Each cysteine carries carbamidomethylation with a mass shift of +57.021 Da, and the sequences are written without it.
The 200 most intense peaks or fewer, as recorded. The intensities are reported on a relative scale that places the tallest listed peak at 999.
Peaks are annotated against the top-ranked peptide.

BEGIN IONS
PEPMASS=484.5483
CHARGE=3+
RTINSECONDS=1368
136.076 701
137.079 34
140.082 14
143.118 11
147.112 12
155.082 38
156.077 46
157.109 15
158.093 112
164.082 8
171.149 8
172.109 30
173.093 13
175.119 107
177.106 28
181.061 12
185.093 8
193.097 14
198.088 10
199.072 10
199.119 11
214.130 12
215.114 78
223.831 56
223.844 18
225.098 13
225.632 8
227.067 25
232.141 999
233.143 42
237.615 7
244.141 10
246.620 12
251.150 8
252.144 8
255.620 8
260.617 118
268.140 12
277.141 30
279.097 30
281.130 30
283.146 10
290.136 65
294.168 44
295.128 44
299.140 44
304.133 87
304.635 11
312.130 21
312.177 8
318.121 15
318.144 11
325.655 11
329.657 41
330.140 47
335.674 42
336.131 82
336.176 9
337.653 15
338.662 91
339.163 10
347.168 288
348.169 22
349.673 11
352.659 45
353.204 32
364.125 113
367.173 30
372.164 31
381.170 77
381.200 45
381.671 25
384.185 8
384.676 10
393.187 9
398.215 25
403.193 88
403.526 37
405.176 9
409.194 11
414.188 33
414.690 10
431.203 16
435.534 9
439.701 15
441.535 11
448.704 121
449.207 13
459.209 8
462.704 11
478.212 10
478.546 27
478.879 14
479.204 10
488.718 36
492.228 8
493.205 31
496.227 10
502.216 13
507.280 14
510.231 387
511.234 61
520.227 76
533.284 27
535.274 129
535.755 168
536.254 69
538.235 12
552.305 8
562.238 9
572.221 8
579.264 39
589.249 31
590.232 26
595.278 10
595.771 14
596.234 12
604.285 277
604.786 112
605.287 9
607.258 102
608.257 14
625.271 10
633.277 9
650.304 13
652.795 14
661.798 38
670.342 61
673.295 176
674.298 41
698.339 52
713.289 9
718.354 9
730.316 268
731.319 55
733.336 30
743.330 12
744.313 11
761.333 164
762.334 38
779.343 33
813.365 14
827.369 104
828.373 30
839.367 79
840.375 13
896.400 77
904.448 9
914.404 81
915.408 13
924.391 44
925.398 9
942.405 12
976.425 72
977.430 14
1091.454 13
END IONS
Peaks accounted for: y(1) +R = 175.119; y(2) +G = 232.141; y(3) +D = 347.168; y(4) +Y = 510.231; y(4)++ = 255.620; y(5) +Y = 673.295; y(6) +G = 730.316; y(7) +P = 827.369; y(7)++ = 414.188; y(8) +S = 914.404; y(9)++ +R = 535.755; y(10)++ +H = 604.285; y(10)+++ = 403.193; y(11)++ +N[+0.9840] = 661.798; y(11)+++ = 441.535; b(4) = 538.235; b(5) +S = 625.271; b(7) +PG = 779.343; b(8) +Y = 942.405; y(1)-H2O = 157.109; y(1)-NH3 = 158.093; y(2)-H2O = 214.130; y(2)-NH3 = 215.114; y(3)-NH3 = 330.140; y(4)-NH3 = 493.205; y(6)-NH3 = 713.289; y(10)-H2O++ = 595.278; y(10)-NH3++ = 595.771; y(11)-H2O++ = 652.795; b(2)-H2O = 227.067; b(3)-H2O = 364.125; b(4)-H2O = 520.227; b(4)-H2O++ = 260.617; b(5)-H2O = 607.258; b(5)-H2O++ = 304.133; b(6)-H2O++ = 352.659; b(7)-H2O = 761.333; b(7)-H2O++ = 381.170; b(8)-H2O = 924.391; b(8)-H2O++ = 462.704; p-H2O+++ = 478.546; int. PG = 155.082; int. SP = 185.093; int. RS = 244.141; int. YD = 279.097; int. HR = 294.168; int. PGY = 318.144; int. HRS = 381.200; int. RSPG = 398.215; int. SPGY = 405.176; int. N[+0.9840]HR = 409.194; int. N[+0.9840]HRS = 496.227; int. PGYYD = 596.234; imm. Y = 136.076; imm. Y isotope = 137.079; y(2) isotope = 233.143; b(5)-H2O++ isotope = 304.635; y(3) isotope = 348.169; b(7)-H2O++ isotope = 381.671; y(10)+++ isotope = 403.526; y(7)++ isotope = 414.690; p-H2O+++ isotope = 478.879; y(4) isotope = 511.234; y(9)++ isotope = 536.254; y(10)++ isotope = 604.786; y(10)++ 2nd isotope = 605.287; b(5)-H2O isotope = 608.257; y(5) isotope = 674.298; y(6) isotope = 731.319; b(7)-H2O isotope = 762.334; y(7) isotope = 828.373; y(8) isotope = 915.408; b(8)-H2O isotope = 925.398
Best hit: EN[+0.9840]HRSPGYYDGR (confidence 99%)
PTMs: deamidation on N2 | Chemical formula: C61H86N20O22 | Monoisotopic mass: 1450.6226 Da | Explained intensity: 74% | Backbone bonds with an ion: 11 of 11 | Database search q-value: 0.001 | Species: Cajanus cajan

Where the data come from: The sample was taken from Cajanus cajan. Sample details: material: leaf. Proteins were digested with trypsin. Analysis was carried out on Q Exactive HF.